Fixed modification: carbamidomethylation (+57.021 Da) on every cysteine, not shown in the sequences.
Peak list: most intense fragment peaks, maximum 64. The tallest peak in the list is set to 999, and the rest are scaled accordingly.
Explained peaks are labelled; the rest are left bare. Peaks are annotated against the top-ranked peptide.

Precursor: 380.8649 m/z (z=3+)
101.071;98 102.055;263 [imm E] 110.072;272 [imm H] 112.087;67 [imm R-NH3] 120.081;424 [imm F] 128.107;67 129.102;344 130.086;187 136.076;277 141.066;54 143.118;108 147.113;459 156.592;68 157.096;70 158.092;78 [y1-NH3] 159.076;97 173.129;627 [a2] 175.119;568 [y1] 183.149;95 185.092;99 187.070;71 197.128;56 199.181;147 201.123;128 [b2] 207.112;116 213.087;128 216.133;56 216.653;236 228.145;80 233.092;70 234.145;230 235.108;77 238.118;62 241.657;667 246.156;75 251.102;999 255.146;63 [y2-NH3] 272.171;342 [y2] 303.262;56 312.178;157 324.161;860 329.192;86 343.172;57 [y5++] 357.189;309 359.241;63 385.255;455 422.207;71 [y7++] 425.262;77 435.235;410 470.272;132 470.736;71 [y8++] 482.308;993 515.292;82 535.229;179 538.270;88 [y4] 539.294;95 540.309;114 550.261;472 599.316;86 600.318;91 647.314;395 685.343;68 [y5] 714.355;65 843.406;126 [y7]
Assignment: TVPSAFHEPR
Chance of being right: 99%
Mods: none; Formula: C51H77N15O15; Precursor mass error: +0.4 ppm; Intensity explained: 24%; Cleavages seen: 6 of 9; Source protein: Metabotropic glycine receptor (GPR158, Q5T848); Observed mass: 1139.573 Da

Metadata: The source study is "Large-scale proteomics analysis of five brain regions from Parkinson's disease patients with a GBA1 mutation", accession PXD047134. Sampled organism(s): Homo sapiens. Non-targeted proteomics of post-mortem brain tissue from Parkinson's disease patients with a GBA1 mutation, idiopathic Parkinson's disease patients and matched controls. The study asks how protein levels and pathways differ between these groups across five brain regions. Conditions of this sample: material: brain tissue; clinical group: control. Digestion of the proteins employed trypsin. Recorded with HCD fragmentation (instrument: Q Exactive HF).